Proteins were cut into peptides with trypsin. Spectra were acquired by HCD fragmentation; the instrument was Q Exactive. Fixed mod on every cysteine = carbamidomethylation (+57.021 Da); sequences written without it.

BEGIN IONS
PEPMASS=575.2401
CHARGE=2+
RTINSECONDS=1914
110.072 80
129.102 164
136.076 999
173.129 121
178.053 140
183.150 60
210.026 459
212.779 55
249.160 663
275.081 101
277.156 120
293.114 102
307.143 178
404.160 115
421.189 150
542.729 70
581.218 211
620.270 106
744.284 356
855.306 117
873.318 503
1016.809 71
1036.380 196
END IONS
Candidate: LYEYCNCK (prob. 0.99)
Modifications: only the fixed ones
Monoisotopic mass: 1148.4631 Da
Cleavages seen: 6 of 7
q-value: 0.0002
Fragment annotation:
| m/z | ion |
|---|---|
| 307.143 | y2 +CK |
| 421.189 | y3 +N |
| 581.218 | y4 +C |
| 744.284 | y5 +Y |
| 873.318 | y6 +E |
| 1036.380 | y7 +Y |
| 277.156 | b2 +LY |
| 129.102 | y1-H2O |
| 404.160 | y3-NH3 |
| 855.306 | y6-H2O |
| 249.160 | a2 |
| 275.081 | CN internal |
| 293.114 | YE internal |
| 136.076 | imm Y |